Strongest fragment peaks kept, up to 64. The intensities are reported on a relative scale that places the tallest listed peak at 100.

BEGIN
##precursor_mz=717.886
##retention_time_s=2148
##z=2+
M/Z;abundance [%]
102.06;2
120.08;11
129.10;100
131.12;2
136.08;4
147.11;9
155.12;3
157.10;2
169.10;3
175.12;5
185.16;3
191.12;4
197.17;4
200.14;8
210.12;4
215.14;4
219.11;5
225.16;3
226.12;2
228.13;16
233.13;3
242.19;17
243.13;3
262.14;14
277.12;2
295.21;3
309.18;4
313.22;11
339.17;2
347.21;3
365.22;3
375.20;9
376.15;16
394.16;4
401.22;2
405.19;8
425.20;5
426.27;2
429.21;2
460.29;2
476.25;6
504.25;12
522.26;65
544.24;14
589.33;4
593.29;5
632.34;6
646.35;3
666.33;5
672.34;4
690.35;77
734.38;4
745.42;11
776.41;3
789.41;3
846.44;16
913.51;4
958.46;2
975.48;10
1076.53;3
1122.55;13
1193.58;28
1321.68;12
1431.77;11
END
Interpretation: LKAFEGVPAPYDK, confident, 99%
Molecular formula: C68H103N15O19
Calculated mass: 1433.7555 Da
Intensity explained: 82%
Bond coverage: 12 of 12
Neutral mass: 1433.757 Da
Order not fixed by the main ion series: none
Peak assignments: y1-H2O at 129.10; y6 at 690.35; y4 at 522.26; y11 at 1193.58; b2 at 242.19; internal-PYD at 376.15; y8 at 846.44; y2 at 262.14; internal-PAPYD at 544.24; y10 at 1122.55; y12 at 1321.68; y4-H2O at 504.25; b7 at 745.42; b3 at 313.22; immonium F at 120.08; y9 at 975.48; y1 at 147.11; internal-KA at 200.14; internal-KAFE at 476.25; y5 at 593.29; internal-AF at 219.11; y3 at 425.20; b9 at 913.51; y6-H2O at 672.34; immonium Y at 136.08; internal-AF-CO at 191.12; b5 at 589.33; b3-H2O at 295.21; y7 at 789.41; internal-PA at 169.10; b6 at 646.35; internal-KAF at 347.21; internal-VPAP at 365.22; b2-NH3 at 225.16; b4 at 460.29; internal-GV at 157.10; immonium E at 102.06; internal-FE at 277.12; internal-PAPY at 429.21

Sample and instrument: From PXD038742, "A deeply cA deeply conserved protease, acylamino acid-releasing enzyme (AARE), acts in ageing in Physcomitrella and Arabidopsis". Recorded for this sample: organism: Physcomitrella patens. Peptides were generated by digestion with trypsin. Source instrument: Q Exactive.